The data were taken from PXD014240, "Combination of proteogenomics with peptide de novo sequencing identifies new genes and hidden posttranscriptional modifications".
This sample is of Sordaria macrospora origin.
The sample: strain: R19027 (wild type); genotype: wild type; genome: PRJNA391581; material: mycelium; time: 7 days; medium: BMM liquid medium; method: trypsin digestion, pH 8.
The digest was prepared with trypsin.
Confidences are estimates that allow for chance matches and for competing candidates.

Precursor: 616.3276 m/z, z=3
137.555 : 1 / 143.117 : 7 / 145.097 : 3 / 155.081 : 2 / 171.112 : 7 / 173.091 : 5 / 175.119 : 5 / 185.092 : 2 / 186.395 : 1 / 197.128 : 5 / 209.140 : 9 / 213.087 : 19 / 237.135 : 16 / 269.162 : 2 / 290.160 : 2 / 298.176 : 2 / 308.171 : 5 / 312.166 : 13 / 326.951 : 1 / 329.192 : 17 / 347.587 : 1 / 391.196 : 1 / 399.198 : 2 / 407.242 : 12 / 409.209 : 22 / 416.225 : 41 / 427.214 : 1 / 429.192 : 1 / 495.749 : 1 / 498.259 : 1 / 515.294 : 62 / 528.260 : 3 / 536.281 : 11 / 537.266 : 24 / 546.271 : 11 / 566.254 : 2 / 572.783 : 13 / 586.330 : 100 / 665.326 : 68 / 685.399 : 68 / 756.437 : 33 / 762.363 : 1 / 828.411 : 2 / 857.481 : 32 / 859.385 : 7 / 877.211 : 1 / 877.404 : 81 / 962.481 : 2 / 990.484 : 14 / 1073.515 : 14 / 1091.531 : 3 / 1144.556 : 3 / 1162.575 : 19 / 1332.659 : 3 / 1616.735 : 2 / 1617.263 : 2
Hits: {"HVAVEEPDITAVAVSPGR": "99%"}
Calculated monoisotopic mass: 1845.9585 Da; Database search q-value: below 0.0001; From protein: Uncharacterized protein (SMACR_05462, A0A8S8ZMA1); Residues: 265-282; Species: Sordaria macrospora; Measured neutral mass: 1845.961 Da
Fragment assignments:
* 175.12 = y1
* 329.19 = y3
* 416.23 = y4
* 515.29 = y5
* 586.33 = y6
* 685.40 = y7
* 756.44 = y8
* 857.48 = y9
* 237.14 = b2
* 308.17 = b3
* 407.24 = b4
* 536.28 = b5
* 665.33 = b6
* 877.40 = b8
* 990.48 = b9
* 495.75 = b9^2
* 1091.53 = b10
* 546.27 = b10^2
* 1162.58 = b11
* 312.17 = y3-NH3
* 399.20 = y4-NH3
* 290.16 = b3-H2O
* 859.39 = b8-H2O
* 1073.52 = b10-H2O
* 537.27 = b10-H2O^2
* 1144.56 = b11-H2O
* 572.78 = b11-H2O^2
* 209.14 = a2
* 143.12 = int VA-CO
* 145.10 = int TA-CO
* 155.08 = int PG
* 171.11 = int VA
* 173.09 = int TA
* 185.09 = int SP
* 213.09 = int PD
* 498.26 = int PDITA